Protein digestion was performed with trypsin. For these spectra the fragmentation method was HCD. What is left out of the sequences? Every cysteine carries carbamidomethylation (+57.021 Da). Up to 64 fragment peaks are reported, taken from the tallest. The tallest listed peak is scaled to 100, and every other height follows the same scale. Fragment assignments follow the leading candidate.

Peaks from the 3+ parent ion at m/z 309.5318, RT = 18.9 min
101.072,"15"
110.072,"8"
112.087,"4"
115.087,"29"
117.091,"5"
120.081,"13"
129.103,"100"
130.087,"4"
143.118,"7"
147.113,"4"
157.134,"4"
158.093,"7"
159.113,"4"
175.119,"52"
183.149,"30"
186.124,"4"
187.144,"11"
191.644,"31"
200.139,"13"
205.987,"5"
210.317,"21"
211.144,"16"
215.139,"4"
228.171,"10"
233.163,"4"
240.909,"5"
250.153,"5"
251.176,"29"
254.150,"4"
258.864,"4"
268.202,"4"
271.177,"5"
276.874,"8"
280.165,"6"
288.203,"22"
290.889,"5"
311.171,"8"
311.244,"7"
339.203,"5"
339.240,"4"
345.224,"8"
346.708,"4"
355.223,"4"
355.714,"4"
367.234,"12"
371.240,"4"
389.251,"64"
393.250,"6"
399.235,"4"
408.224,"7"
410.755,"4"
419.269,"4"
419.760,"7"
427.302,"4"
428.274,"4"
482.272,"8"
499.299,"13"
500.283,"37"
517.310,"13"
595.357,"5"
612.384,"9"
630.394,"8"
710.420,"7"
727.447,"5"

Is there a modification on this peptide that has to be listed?
No.

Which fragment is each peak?
175.12 [y1+], 288.20 [y2+], 389.25 [y3+], 517.31 [y4+], 630.39 [y5+], 727.45 [y6+], 428.27 [y7++], 200.14 [b2+], 158.09 [y1-NH3+], 271.18 [y2-NH3+], 371.24 [y3-H2O+], 186.12 [y3-H2O++], 499.30 [y4-H2O+], 500.28 [y4-NH3+], 250.15 [y4-H2O++], 612.38 [y5-H2O+], 710.42 [y6-NH3+], 355.22 [y6-H2O++], 355.71 [y6-NH3++], 419.27 [y7-H2O++], 419.76 [y7-NH3++], 280.17 [b3-NH3+], 393.25 [b4-NH3+], 339.20 [internal PLQ], 339.24 [internal KPL], 101.07 [Imm-Q], 112.09 [Imm-R-NH3]

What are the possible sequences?
AKPLQTLR
Confidence: high, 99%